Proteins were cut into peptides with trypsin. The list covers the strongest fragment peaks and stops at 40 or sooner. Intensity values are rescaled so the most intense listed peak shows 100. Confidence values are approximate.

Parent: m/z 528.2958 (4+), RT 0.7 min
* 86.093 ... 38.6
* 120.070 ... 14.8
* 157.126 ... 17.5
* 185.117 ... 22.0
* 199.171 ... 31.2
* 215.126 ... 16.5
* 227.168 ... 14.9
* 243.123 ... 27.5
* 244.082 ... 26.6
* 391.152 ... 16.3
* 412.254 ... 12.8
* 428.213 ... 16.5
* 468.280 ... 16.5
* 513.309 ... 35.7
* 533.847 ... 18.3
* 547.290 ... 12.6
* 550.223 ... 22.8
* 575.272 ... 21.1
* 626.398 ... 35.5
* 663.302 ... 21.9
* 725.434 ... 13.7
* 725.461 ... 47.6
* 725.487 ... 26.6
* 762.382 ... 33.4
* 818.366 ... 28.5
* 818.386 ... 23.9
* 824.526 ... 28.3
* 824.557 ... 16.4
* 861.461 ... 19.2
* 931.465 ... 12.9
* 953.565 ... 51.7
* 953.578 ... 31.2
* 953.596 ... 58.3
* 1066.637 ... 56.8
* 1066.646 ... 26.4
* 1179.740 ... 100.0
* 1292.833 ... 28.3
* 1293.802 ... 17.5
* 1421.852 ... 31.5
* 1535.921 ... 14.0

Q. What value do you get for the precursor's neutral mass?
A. Taking the proton mass 1.00728 off the m/z and then multiplying by 4 gives 2109.154 Da.

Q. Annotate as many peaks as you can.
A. 513.31: y4; 626.40: y5 +L; 725.46: y6 +V; 824.53: y7 +V; 953.58: y8 +E; 1066.65: y9 +I; 1179.74: y10 +L; 1292.83: y11 +L; 1421.85: y12 +E; 1535.92: y13 +N; 428.21: b4; 575.27: b5 +F; 818.37: b7 +NE; 931.47: b8 +L; 468.28: y8-H2O 2+

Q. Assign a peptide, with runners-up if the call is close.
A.
  ALENFNELLIEVVLTHKK (prob. 0.99)

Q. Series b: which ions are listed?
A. b4, b5, b7 and b8.